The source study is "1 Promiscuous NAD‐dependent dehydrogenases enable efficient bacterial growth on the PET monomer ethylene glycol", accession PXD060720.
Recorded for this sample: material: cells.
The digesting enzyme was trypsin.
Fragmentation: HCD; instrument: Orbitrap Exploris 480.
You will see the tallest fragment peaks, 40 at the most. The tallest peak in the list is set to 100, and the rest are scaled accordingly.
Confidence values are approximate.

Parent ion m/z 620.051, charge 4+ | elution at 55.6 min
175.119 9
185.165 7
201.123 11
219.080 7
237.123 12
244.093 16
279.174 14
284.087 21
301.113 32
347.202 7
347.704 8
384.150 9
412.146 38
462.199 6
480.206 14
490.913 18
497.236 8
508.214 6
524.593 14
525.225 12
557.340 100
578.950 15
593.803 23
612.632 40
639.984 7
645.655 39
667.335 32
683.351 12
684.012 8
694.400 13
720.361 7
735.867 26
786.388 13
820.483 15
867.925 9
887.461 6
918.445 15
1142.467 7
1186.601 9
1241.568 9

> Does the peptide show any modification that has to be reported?
The answer is no.

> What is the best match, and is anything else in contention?
  EGDQLVTYTHFGTGNYHPITAR (prob. 99%)

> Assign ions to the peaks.
557.340 = y5+, 612.632 = y16+++, 645.655 = y17+++, 412.146 = b4-H2O+, 667.335 = y12++, 301.113 = internal-GDQ, 735.867 = y13++, 593.803 = y11++, 284.087 = b3-H2O+, 490.913 = y13+++, 244.093 = internal-DQ, 578.950 = y15+++, 918.445 = y16++, 524.593 = y14+++, 279.174 = y5++, 786.388 = y14++, 694.400 = y6+, 683.351 = y18+++, 525.225 = b5-H2O+, 201.123 = internal-VT, 175.119 = y1+, 867.925 = y15++, 1186.601 = y11+, 347.704 = y6++, 347.202 = y3+

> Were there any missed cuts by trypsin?
Missed sites: 0.

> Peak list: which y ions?
y1, y3, y5, y6, y11, y12, y13, y14, y15, y16, y17 and y18.